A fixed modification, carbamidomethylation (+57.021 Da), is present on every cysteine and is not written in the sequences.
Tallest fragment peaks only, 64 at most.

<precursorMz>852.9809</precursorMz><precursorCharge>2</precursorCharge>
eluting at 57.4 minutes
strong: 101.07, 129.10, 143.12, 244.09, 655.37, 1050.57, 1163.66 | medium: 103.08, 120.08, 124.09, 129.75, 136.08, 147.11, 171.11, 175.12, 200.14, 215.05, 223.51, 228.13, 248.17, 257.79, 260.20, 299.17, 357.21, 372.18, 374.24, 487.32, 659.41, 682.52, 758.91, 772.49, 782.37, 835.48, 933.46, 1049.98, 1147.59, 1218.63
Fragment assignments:
147.11	y1 +K
260.20	y2 +I
374.24	y3 +N
487.32	y4 +L
659.41	y6 +TA
772.49	y7 +I
1050.57	y9 +DY
1163.66	y10 +L
171.11	b2 +GI
299.17	b3 +Q
655.37	b6 +DKL
933.46	b8 +DY
1147.59	b10 +IT
1218.63	b11 +A
129.10	y1-H2O
357.21	y3-NH3
758.91	y13-H2O++
143.12	a2
200.14	int(LN-CO)
228.13	int(LN)
244.09	int(QD)
372.18	int(QDK)
101.07	Q immonium
136.08	Y immonium
ID: GIQDKLDYITALNIK
Posterior probability: 99%
Modified residues: none
Elemental formula: C77H129N19O24
Calculated monoisotopic mass: 1703.9458 Da
Matched intensity: 80%
Taxon: Homo sapiens
Measured neutral mass: 1703.947 Da
Residues the ladder does not order: G1-I2, D4-K5, D7-Y8

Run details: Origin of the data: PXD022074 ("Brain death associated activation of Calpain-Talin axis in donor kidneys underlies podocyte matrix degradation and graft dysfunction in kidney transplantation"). organism=Homo sapiens. Conditions of this sample: run type: fraction series; material: kidney cortex biopsy, pooled; fraction: gel slice 08. Digest: trypsin. The experiment used Q Exactive HF as its mass spectrometer.